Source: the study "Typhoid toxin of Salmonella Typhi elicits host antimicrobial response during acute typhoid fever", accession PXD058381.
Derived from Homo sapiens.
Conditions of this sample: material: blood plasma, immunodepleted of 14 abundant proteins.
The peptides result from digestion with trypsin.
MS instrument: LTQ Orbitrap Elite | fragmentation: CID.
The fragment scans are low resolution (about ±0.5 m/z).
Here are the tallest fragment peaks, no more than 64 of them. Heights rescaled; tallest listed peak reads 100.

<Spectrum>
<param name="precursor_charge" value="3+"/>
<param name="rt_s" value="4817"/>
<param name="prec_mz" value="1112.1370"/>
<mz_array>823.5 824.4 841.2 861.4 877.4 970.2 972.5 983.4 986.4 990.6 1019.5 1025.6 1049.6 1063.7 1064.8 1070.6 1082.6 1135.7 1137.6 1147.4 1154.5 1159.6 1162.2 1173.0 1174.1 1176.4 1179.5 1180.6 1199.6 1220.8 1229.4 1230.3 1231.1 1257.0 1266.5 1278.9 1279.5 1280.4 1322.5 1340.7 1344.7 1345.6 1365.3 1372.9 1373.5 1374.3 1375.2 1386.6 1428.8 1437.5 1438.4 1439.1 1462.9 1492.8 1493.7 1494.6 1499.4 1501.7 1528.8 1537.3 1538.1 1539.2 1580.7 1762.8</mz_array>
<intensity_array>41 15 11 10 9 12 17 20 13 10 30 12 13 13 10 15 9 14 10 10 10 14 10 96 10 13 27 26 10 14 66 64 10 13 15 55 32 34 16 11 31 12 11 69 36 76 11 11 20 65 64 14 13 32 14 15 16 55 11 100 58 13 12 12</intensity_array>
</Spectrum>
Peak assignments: no ion series assigned
Likeliest peptide: unidentified
Observed mass: 3333.389 Da